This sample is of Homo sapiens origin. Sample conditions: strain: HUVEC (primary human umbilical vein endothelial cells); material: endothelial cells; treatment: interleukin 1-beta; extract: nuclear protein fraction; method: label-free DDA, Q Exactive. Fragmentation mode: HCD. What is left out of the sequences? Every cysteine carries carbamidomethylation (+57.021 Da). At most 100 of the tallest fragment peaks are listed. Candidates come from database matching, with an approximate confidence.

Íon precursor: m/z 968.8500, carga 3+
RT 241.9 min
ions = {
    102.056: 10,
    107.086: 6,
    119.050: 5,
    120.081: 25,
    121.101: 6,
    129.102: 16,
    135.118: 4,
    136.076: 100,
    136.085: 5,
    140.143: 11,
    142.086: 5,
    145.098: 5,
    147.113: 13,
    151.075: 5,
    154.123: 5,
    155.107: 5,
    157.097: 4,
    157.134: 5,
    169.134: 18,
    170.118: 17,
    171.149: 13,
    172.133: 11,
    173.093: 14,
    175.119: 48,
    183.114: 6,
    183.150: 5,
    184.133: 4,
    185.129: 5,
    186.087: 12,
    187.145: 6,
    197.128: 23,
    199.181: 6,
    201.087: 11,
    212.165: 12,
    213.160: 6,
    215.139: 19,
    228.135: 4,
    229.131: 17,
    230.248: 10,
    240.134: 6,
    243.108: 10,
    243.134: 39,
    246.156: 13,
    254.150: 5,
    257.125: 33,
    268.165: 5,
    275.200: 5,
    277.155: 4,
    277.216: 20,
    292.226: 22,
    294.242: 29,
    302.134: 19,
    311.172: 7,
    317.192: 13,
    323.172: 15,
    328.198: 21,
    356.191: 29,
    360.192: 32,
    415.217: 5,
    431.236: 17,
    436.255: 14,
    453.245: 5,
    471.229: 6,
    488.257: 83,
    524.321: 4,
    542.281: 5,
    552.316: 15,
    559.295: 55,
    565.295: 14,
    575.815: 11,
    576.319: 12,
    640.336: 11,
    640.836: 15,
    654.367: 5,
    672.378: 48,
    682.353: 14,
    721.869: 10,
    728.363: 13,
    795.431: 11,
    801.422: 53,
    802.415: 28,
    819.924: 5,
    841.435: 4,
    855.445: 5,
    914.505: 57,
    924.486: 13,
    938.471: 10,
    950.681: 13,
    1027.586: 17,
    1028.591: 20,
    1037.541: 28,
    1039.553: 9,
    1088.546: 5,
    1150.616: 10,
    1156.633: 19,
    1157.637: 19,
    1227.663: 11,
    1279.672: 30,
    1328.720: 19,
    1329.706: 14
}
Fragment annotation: 175.119 y1 | 246.156 y2 | 317.192 y3 | 431.236 y4 | 488.257 y5 | 559.295 y6 | 672.378 y7 | 801.422 y8 | 914.505 y9 | 1027.586 y10 | 1156.633 y11 | 1227.663 y12 | 1328.720 y13 | 229.131 y2-NH3 | 471.229 y5-NH3 | 228.135 a3 | 243.108 int AGN | 257.125 int NAA | 268.165 int APV | 302.134 int TAE | 356.191 int LAGN | 360.192 int PVY | 415.217 int LTAE | 102.056 imm(E) | 136.076 imm(Y) | 1028.591 y10 isotope | 1157.637 y11 isotope
Hits: {"(ac)-GVGAPVYMAAVLEYLTAEILELAGNAAR": "highly likely, 90%"}
Elemental formula: C131H210N32O40S | Calculated mass: 2903.5103 Da | Matched intensity: 48% | Organism: Homo sapiens | Observed mass: 2903.528 Da